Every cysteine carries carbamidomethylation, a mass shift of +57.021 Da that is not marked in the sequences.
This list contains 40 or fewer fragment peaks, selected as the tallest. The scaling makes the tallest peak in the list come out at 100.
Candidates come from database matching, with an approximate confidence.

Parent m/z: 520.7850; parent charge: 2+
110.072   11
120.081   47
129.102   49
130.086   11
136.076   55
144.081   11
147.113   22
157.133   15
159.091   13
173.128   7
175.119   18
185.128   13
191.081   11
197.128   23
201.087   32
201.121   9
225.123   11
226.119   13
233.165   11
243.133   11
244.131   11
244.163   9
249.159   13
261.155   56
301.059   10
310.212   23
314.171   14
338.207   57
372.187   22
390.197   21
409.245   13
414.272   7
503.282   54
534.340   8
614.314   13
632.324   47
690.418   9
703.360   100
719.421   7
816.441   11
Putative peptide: [-17.0265]-QLIAELENK [near certain]
Modifications: cyclisation to pyroglutamate on the N-terminus
Theoretical neutral mass: 1039.5550 Da
Backbone bonds with an ion: 7 of 8
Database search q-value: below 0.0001
Order not fixed by the main ion series: Q1-L2
Marked peaks: y6 = 703.360, b3 = 338.207, y2 = 261.155, y4 = 503.282, y1-H2O = 129.102, y5 = 632.324, internal AE = 201.087, a3 = 310.212, a2 = 197.128, y1 = 147.113, y3-H2O = 372.187, y3 = 390.197, internal IA-CO = 157.133, internal IAE = 314.171, internal IA = 185.128, y5-H2O = 614.314, b4 = 409.245, y1-NH3 = 130.086, y7 = 816.441, b2 = 225.123, internal EL = 243.133, y2-NH3 = 244.131

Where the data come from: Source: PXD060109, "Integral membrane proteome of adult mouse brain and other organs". Taxonomy: Mus musculus. Conditions of this sample: genotype: wild type; material: bladder; extract: integral membrane fraction (carbonate-extracted); time: adult. Proteins were proteolysed with trypsin.